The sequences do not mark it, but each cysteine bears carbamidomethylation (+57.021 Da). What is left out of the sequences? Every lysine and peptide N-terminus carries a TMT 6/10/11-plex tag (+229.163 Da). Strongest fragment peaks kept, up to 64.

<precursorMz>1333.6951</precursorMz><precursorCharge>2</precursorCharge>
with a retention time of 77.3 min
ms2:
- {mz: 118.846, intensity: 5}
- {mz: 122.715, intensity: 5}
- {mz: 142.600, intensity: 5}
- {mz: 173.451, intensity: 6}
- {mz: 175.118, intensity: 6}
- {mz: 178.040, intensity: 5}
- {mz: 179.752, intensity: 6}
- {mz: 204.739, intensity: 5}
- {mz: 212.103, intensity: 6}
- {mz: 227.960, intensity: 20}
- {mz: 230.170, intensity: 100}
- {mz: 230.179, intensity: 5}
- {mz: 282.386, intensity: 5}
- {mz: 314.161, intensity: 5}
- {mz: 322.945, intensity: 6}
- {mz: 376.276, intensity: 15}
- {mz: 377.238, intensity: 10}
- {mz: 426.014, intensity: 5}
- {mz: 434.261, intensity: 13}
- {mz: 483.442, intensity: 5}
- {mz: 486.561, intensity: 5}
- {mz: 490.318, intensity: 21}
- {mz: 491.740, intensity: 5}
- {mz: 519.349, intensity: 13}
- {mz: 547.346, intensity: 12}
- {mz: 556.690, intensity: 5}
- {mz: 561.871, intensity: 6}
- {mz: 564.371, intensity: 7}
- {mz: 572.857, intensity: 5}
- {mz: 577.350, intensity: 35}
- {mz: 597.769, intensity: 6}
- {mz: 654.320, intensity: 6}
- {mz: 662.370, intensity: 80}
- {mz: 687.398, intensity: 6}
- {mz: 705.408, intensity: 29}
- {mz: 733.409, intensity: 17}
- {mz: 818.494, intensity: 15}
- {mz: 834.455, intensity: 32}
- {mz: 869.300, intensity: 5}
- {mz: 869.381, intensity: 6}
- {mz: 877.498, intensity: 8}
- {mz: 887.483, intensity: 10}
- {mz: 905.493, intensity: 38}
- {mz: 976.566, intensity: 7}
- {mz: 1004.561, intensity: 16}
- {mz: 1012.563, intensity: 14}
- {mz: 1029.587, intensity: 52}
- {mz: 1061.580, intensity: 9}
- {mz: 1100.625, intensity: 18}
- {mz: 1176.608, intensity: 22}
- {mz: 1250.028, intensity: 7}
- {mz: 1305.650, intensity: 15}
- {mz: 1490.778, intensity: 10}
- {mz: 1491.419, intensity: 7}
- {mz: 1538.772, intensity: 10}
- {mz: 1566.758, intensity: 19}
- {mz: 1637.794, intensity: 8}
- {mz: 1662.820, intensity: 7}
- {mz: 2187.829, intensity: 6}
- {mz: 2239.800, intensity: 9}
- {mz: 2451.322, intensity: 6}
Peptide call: FGLDATAVGDEGGFAPNIQSNK [0.99]
Chemical formula: C112[13C]8H186N28[15N]2O38 | Calculated monoisotopic mass: 2665.3753 Da | Share of listed intensity explained: 79% | Bonds covered: 18 of 21 | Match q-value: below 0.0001 | Protein match: Enolase (Eno, P15007) | Location: 267-288 | Precursor neutral mass: 2665.376 Da | Residues the ladder does not order: G12-F14, P16-N17
Assignments:
  212.103 int PN
  230.170 cleaved tag
  376.276 y1+
  377.238 b1+
  434.261 b2+
  490.318 y2+
  519.349 a3+
  547.346 b3+
  577.350 y3+
  654.320 int PNIQSN
  662.370 b4+
  687.398 y4-H2O+
  705.408 y4+
  733.409 b5+
  818.494 y5+
  834.455 b6+
  877.498 a7+
  887.483 b7-H2O+
  905.493 b7+
  976.566 a8+
  1004.561 b8+
  1012.563 y7-NH3+
  1029.587 y7+
  1061.580 b9+
  1100.625 y8+
  1176.608 b10+
  1305.650 b11+
  1490.778 y12+
  1538.772 a14+
  1566.758 b14+
  1637.794 b15+
  1662.820 y14+

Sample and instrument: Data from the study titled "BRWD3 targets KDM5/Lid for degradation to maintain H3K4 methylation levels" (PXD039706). The sample was taken from Drosophila melanogaster. Sample conditions: material: embryos; time: 18-24 h after egg laying; extract: anti-HA immunoprecipitation; mixed conditions: BRWD3-HA IP and Oregon-R control IP, 3 replicates each. The digestion used trypsin. The fragmentation method was HCD, and the measurements were made on Orbitrap Fusion.